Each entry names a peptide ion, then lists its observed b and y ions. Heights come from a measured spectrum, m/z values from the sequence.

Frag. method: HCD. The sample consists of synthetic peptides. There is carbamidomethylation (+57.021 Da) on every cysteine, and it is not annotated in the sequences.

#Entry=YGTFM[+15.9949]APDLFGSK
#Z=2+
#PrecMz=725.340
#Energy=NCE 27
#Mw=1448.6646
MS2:
mz 147.113 intens 6.5 [y(1)]
mz 221.092 intens 20.3 [b(2)]
mz 234.145 intens 7.1 [y(2)]
mz 291.166 intens 30.0 [y(3)]
mz 322.140 intens 32.2 [b(3)]
mz 382.203 intens 1.2 [y(7)^2]
mz 417.721 intens 0.2 [y(8)^2]
mz 438.235 intens 21.2 [y(4)]
mz 469.208 intens 4.4 [b(4)]
mz 491.239 intens 11.2 [y(9)^2]
mz 551.319 intens 16.7 [y(5)]
mz 564.773 intens 33.4 [y(10)^2]
mz 615.297 intens 14.4 [y(11)^2]
mz 616.244 intens 8.5 [b(5)]
mz 643.808 intens 4.9 [y(12)^2]
mz 666.346 intens 4.5 [y(6)]
mz 687.281 intens 8.9 [b(6)]
mz 763.398 intens 100.0 [y(7)]
mz 784.333 intens 0.2 [b(7)]
mz 834.436 intens 81.6 [y(8)]
mz 899.360 intens 2.1 [b(8)]
mz 981.471 intens 50.7 [y(9)]
mz 1012.444 intens 2.1 [b(9)]
mz 1128.539 intens 16.5 [y(10)]
mz 1159.513 intens 2.3 [b(10)]
mz 1216.534 intens 0.6 [b(11)]
mz 1229.587 intens 3.2 [y(11)]
mz 1286.609 intens 5.1 [y(12)]
mz 1303.566 intens 0.5 [b(12)]
END

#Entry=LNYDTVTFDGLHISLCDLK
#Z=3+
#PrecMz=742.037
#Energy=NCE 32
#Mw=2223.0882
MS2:
mz 147.113 intens 37.0 [y(1)]
mz 228.134 intens 100.0 [b(2)]
mz 260.197 intens 53.7 [y(2)]
mz 375.224 intens 9.4 [y(3)]
mz 391.198 intens 7.7 [b(3)]
mz 493.260 intens 14.1 [y(8)^2]
mz 535.254 intens 19.7 [y(4)]
mz 578.313 intens 17.1 [y(10)^2]
mz 635.827 intens 12.3 [y(11)^2]
mz 648.339 intens 11.1 [y(5)]
mz 706.341 intens 3.1 [b(6)]
mz 709.361 intens 18.2 [y(12)^2]
mz 735.371 intens 59.1 [y(6)]
mz 759.885 intens 55.8 [y(13)^2]
mz 809.419 intens 20.0 [y(14)^2]
mz 848.455 intens 33.6 [y(7)]
mz 859.943 intens 19.3 [y(15)^2]
mz 917.456 intens 17.9 [y(16)^2]
mz 985.514 intens 40.9 [y(8)]
mz 998.988 intens 13.0 [y(17)^2]
mz 1039.499 intens 2.1 [b(18)^2]
mz 1056.009 intens 2.5 [y(18)^2]
mz 1098.598 intens 3.7 [y(9)]
mz 1155.619 intens 27.1 [y(10)]
mz 1270.646 intens 21.7 [y(11)]
mz 1417.714 intens 17.3 [y(12)]
mz 1518.762 intens 24.0 [y(13)]
END

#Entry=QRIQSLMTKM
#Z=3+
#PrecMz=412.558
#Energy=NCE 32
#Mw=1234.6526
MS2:
mz 150.058 intens 65.1 [y(1)]
mz 278.153 intens 100.0 [y(2)]
mz 285.167 intens 57.7 [b(2)]
mz 379.201 intens 74.0 [y(3)]
mz 398.251 intens 71.3 [b(3)]
mz 510.241 intens 87.6 [y(4)]
mz 526.310 intens 34.6 [b(4)]
mz 613.342 intens 86.4 [b(5)]
END

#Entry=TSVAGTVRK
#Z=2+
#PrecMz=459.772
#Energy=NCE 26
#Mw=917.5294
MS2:
mz 147.113 intens 8.3 [y(1)]
mz 189.087 intens 44.3 [b(2)]
mz 288.155 intens 8.1 [b(3)]
mz 365.732 intens 49.7 [y(7)^2]
mz 409.248 intens 26.5 [y(8)^2]
mz 560.352 intens 66.9 [y(5)]
mz 631.389 intens 100.0 [y(6)]
mz 730.457 intens 48.2 [y(7)]
END

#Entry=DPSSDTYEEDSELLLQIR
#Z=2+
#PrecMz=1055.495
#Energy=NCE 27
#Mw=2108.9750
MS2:
mz 175.119 intens 28.6 [y(1)]
mz 213.087 intens 14.1 [b(2)]
mz 288.203 intens 44.2 [y(2)]
mz 300.119 intens 21.4 [b(3)]
mz 387.151 intens 22.6 [b(4)]
mz 416.262 intens 97.3 [y(3)]
mz 502.178 intens 35.6 [b(5)]
mz 529.346 intens 100.0 [y(4)]
mz 603.226 intens 55.1 [b(6)]
mz 642.430 intens 63.0 [y(5)]
mz 755.514 intens 33.9 [y(6)]
mz 766.289 intens 48.9 [b(7)]
mz 884.556 intens 16.3 [y(7)]
mz 895.332 intens 43.0 [b(8)]
mz 905.939 intens 2.1 [y(15)^2]
mz 949.455 intens 5.6 [y(16)^2]
mz 971.588 intens 41.0 [y(8)]
mz 997.981 intens 20.9 [y(17)^2]
mz 1024.374 intens 28.0 [b(9)]
mz 1086.615 intens 51.4 [y(9)]
mz 1139.401 intens 16.0 [b(10)]
mz 1215.658 intens 61.6 [y(10)]
mz 1226.433 intens 5.2 [b(11)]
mz 1344.701 intens 73.3 [y(11)]
mz 1355.476 intens 10.2 [b(12)]
mz 1468.560 intens 14.2 [b(13)]
mz 1507.764 intens 33.0 [y(12)]
mz 1581.644 intens 14.7 [b(14)]
mz 1608.812 intens 16.5 [y(13)]
mz 1694.728 intens 6.2 [b(15)]
mz 1723.839 intens 8.4 [y(14)]
mz 1810.870 intens 3.5 [y(15)]
mz 1822.786 intens 1.3 [b(16)]
END

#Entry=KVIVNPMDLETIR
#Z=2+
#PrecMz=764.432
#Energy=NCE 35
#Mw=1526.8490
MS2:
mz 175.119 intens 30.9 [y(1)]
mz 228.171 intens 11.2 [b(2)]
mz 288.203 intens 7.6 [y(2)]
mz 341.255 intens 20.1 [b(3)]
mz 389.251 intens 10.2 [y(3)]
mz 440.323 intens 12.9 [b(4)]
mz 487.752 intens 5.5 [y(8)^2]
mz 518.293 intens 4.3 [y(4)]
mz 544.774 intens 2.4 [y(9)^2]
mz 554.366 intens 2.9 [b(5)]
mz 631.377 intens 36.8 [y(5)]
mz 746.404 intens 11.7 [y(6)]
mz 877.445 intens 6.7 [y(7)]
mz 974.498 intens 100.0 [y(8)]
mz 1088.541 intens 59.2 [y(9)]
mz 1187.609 intens 42.5 [y(10)]
mz 1300.693 intens 28.1 [y(11)]
mz 1399.761 intens 7.4 [y(12)]
END

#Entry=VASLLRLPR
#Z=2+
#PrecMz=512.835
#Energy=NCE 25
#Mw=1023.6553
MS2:
mz 171.113 intens 51.5 [b(2)]
mz 175.119 intens 100.0 [y(1)]
mz 258.145 intens 18.2 [b(3)]
mz 272.172 intens 29.9 [y(2)]
mz 385.256 intens 50.1 [y(3)]
mz 427.782 intens 40.0 [y(7)^2]
mz 463.301 intens 40.2 [y(8)^2]
mz 484.313 intens 33.2 [b(5)]
mz 753.498 intens 50.6 [b(7)]
mz 850.551 intens 35.7 [b(8)]
END

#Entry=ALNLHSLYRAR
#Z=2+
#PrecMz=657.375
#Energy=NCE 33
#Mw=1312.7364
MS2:
mz 175.119 intens 87.8 [y(1)]
mz 185.128 intens 30.5 [b(2)]
mz 246.156 intens 20.9 [y(2)]
mz 299.171 intens 100.0 [b(3)]
mz 383.222 intens 3.2 [y(6)^2]
mz 402.257 intens 6.1 [y(3)]
mz 412.255 intens 17.4 [b(4)]
mz 451.751 intens 44.2 [y(7)^2]
mz 508.293 intens 33.4 [y(8)^2]
mz 534.801 intens 5.8 [b(9)^2]
mz 549.314 intens 28.1 [b(5)]
mz 565.315 intens 62.4 [y(9)^2]
mz 565.320 intens 62.4 [y(4)]
mz 570.320 intens 3.6 [b(10)^2]
mz 621.857 intens 20.3 [y(10)^2]
mz 678.405 intens 11.3 [y(5)]
mz 749.430 intens 25.9 [b(7)]
mz 765.437 intens 47.5 [y(6)]
mz 902.495 intens 40.5 [y(7)]
mz 912.494 intens 6.0 [b(8)]
mz 1015.580 intens 6.9 [y(8)]
mz 1068.595 intens 12.9 [b(9)]
mz 1129.623 intens 3.0 [y(9)]
mz 1139.632 intens 15.7 [b(10)]
END